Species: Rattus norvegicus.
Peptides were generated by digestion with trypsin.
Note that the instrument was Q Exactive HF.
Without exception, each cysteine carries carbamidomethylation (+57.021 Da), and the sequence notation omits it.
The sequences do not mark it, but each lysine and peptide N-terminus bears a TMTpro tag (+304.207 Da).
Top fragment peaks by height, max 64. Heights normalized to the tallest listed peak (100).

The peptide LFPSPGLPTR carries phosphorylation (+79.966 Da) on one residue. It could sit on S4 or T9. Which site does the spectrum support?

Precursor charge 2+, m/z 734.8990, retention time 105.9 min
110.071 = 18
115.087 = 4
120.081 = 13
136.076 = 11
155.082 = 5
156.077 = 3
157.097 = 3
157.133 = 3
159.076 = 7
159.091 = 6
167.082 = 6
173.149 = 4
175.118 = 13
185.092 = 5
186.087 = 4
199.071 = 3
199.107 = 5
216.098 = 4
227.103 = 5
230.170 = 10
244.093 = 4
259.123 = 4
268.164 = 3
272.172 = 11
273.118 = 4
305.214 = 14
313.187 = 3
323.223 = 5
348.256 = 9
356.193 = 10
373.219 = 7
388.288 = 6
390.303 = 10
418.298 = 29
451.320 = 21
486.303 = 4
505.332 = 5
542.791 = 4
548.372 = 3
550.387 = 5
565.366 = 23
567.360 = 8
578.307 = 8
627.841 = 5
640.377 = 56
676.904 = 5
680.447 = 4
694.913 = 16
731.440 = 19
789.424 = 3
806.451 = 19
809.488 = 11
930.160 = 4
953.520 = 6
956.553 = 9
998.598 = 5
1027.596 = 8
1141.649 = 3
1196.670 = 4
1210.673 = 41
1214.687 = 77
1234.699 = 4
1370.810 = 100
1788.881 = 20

It sits on S4: LFPS(+79.97)PGLPTR. Checked against y3 at 373.219, y4 at 486.303 and y6 at 640.377: S4 fits, no fit for T9.

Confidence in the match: 0.99
What each peak is: 175.118 y1 +R, 373.219 y3 +PT, 486.303 y4 +L, 640.377 y6 +PG, 418.298 b1 +L, 565.366 b2 +F, 356.193 y3-NH3, 806.451 y8-H3PO4, 953.520 y9-H3PO4, 731.440 b4-H3PO4, 998.598 b7-H3PO4, 390.303 a1, 268.164 int. PGL, 120.081 imm F, 305.214 tag ion